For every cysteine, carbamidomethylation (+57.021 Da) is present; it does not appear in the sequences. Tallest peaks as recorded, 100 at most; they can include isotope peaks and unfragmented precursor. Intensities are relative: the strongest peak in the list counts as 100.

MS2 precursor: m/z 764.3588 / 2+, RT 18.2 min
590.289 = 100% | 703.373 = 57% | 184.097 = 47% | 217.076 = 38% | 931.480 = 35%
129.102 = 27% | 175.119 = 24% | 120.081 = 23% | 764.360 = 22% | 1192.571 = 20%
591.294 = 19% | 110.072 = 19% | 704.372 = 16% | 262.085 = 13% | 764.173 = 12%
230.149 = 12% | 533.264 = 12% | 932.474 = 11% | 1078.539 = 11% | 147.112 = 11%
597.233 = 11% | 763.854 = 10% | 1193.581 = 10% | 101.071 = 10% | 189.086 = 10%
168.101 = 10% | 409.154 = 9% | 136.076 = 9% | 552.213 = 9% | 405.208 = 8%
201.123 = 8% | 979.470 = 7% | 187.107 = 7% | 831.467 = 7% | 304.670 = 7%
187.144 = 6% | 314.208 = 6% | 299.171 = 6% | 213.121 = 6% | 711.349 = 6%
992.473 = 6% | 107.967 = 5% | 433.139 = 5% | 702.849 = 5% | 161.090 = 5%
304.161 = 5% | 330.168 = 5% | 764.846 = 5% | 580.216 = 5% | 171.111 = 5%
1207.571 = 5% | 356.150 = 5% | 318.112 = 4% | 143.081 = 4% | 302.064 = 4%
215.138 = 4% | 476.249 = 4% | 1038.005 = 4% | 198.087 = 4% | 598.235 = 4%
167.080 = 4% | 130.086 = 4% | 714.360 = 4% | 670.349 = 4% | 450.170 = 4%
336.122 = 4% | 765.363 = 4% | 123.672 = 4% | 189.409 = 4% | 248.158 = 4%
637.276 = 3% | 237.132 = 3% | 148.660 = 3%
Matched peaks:
175.119	y1
304.161	y2
405.208	y3
476.249	y4
533.264	y5
590.289	y6
703.373	y7
931.480	y8
189.086	b2
336.122	b3
597.233	b5
318.112	b3-H2O
433.139	b4-NH3
161.090	a2
764.360	prec^2
171.111	internal IG
262.085	internal M[Oxidation]N
299.171	internal IGGA
409.154	internal M[Oxidation]NF
120.081	immonium F
591.294	y6+i
598.235	b5+i
704.372	y7+i
Assignment: STM[Oxidation]NFK[Succinyl]IGGATER
Reliability: almost certain
Lower-ranked matches: none found
Molecular formula: C63H102N18O24S
Precursor mass error: -0.3 ppm
Intensity explained: 48%
Bonds covered: 10 of 12
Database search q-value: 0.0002
Protein: Fumarate hydratase, mitochondrial (Fh, P97807)
Protein's organism: Mus musculus

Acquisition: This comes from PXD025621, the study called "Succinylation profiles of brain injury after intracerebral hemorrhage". Derived from Mus musculus. Digested with trypsin. Fragment spectra were generated by HCD and measured on Q Exactive HF.